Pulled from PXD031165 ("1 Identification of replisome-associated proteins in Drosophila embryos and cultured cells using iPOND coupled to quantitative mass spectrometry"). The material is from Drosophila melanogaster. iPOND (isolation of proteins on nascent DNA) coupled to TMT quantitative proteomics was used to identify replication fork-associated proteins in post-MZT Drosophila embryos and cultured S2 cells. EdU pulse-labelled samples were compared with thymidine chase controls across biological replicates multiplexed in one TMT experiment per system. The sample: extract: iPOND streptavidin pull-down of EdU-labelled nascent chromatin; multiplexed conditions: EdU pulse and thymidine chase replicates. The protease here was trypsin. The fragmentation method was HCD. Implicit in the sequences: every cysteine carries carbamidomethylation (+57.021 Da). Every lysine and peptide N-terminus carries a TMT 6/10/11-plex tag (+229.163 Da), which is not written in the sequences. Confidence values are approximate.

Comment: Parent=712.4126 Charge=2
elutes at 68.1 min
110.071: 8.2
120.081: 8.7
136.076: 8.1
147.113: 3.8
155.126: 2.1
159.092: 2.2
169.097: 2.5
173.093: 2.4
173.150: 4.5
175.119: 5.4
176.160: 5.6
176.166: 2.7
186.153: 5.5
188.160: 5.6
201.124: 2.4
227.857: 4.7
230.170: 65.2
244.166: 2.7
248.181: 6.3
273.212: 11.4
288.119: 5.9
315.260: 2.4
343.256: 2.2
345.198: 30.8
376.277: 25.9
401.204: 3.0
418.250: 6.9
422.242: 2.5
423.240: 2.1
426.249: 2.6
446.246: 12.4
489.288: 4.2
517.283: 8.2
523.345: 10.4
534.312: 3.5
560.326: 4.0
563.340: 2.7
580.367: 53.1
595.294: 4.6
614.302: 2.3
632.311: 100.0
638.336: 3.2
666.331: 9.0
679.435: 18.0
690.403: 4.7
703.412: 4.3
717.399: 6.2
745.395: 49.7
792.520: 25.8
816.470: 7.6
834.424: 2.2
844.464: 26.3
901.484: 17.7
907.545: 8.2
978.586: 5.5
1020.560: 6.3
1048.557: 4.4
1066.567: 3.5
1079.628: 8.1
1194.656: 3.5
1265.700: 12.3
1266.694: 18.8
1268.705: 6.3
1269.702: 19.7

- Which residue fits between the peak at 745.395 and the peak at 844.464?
  The interval measures 99.069 and matches valine (V), residue mass 99.068.

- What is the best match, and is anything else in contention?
  DTADLVGFK
Match confidence: high

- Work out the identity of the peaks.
  120.08 [imm(F)], 173.09 [int(TA)], 230.17 [cleaved tag], 288.12 [int(TAD)], 345.20 [b1+], 376.28 [y1+], 401.20 [int(TADL)], 418.25 [a2+], 446.25 [b2+], 489.29 [a3+], 517.28 [b3+], 523.35 [y2+], 563.34 [y3-NH3+], 580.37 [y3+], 614.30 [b4-H2O+], 632.31 [b4+], 679.44 [y4+], 703.41 [p-H2O++], 717.40 [a5+], 745.40 [b5+], 792.52 [y5+], 816.47 [a6+], 844.46 [b6+], 901.48 [b7+], 907.55 [y6+], 978.59 [y7+], 1020.56 [a8+], 1048.56 [b8+], 1079.63 [y8+]

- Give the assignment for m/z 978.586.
  m/z 978.586: y7+, the last 7 residues (ADLVGFK), charge 1+.